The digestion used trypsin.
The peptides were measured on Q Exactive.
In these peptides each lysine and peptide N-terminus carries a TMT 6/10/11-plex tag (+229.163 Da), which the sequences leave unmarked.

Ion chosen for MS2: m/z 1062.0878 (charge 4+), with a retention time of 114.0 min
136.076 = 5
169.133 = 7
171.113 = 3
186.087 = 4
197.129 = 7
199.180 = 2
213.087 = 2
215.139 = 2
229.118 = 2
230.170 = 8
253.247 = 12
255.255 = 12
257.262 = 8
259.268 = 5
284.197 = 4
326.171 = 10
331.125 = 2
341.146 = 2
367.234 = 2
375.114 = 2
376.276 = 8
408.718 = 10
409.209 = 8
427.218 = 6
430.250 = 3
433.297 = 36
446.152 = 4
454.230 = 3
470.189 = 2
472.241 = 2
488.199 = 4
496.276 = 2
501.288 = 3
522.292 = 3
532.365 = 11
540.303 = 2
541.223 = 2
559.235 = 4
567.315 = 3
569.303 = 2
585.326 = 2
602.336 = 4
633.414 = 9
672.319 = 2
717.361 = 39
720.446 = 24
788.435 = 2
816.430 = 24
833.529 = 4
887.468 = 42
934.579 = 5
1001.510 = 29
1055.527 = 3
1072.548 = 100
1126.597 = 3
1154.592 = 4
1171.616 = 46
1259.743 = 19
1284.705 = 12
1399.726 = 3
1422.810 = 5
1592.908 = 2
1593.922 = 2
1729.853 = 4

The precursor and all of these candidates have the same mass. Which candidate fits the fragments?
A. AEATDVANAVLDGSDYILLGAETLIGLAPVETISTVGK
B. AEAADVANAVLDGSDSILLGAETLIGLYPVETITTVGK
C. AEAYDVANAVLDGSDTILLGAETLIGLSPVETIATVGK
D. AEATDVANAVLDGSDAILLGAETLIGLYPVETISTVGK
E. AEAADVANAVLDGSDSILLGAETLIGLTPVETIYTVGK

D: AEATDVANAVLDGSDAILLGAETLIGLYPVETISTVGK. Count the b and y ions that match: 19 for A, 6 for B, 6 for C, 22 for D and 6 for E.

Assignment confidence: almost certain, 99%
Ion assignments: 136.076: imm(Y) | 169.133: internal-PV-CO | 171.113: internal-VA | 186.087: internal-AN | 197.129: internal-PV | 215.139: internal-TL | 229.118: internal-LD | 230.170: cleaved tag | 284.197: internal-AVL | 326.171: internal-PVE | 331.125: internal-GSDA | 375.114: internal-DGSD | 376.276: y(1) | 427.218: internal-PVET | 430.250: b(2) | 433.297: y(2) | 501.288: b(3) | 532.365: y(3) | 540.303: internal-PVETI | 602.336: b(4) | 633.414: y(4) | 717.361: b(5) | 720.446: y(5) | 788.435: a(6) | 816.430: b(6) | 833.529: y(6) | 887.468: b(7) | 934.579: y(7) | 1001.510: b(8) | 1055.527: b(9)-NH3 | 1072.548: b(9) | 1154.592: b(10)-NH3 | 1171.616: b(10) | 1259.743: y(10) | 1284.705: b(11) | 1399.726: b(12) | 1422.810: y(11) | 1592.908: y(13) | 1593.922: y(13) isotope | 1729.853: b(16)